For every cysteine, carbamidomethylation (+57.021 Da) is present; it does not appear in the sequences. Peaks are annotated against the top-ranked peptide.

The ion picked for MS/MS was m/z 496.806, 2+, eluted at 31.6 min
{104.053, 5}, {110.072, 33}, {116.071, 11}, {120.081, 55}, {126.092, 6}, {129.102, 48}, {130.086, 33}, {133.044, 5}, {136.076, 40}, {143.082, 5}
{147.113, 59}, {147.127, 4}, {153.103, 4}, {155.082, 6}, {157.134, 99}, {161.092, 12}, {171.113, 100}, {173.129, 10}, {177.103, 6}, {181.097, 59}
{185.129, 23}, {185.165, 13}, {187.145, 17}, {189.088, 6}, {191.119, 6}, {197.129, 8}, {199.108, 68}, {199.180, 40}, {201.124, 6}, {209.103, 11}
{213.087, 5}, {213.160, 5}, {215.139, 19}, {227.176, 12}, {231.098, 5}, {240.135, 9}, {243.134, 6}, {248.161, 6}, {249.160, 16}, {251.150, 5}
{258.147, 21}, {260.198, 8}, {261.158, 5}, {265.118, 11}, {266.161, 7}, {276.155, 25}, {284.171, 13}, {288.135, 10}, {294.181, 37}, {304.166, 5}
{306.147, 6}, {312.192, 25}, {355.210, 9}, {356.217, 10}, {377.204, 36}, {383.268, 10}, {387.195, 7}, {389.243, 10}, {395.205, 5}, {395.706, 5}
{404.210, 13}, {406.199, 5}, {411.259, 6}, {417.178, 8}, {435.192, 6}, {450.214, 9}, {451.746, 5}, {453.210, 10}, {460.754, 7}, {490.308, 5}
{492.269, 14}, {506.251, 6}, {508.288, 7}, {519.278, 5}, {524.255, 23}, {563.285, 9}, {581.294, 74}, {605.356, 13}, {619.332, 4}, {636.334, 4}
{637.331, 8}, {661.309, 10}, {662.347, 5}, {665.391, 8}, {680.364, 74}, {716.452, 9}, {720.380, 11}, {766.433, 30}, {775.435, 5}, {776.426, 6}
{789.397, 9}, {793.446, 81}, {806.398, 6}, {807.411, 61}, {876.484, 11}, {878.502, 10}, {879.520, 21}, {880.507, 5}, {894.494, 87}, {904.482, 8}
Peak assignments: y(1)-H2O = 129.10; y(1)-NH3 = 130.09; immonium Y = 136.08; y(1) = 147.11; a(2) = 199.18; b(2) = 227.18; y(2)-H2O = 258.15; y(2) = 276.16; y(3) = 389.24; y(5) = 665.39; y(6) = 766.43; y(7) = 879.52
Matches:
  ILTYLLEK, probability 0.99
Modifications: none; Elemental formula: C48H81N9O13; Intensity explained: 19%; Backbone bonds with an ion: 6 of 7; Neutral mass: 991.597 Da; Order not fixed by the main ion series: Y4-L5

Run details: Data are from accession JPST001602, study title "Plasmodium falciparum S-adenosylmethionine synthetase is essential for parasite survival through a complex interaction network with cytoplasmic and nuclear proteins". Experimental condition: organism: Plasmodium falciparum; strain: NF54; extract: streptavidin pull-down of biotinylated proteins; method: nanoLC-MS/MS Orbitrap Exploris 480 DDA positive mode. Digestion enzyme: trypsin. Precursor fragmentation: HCD.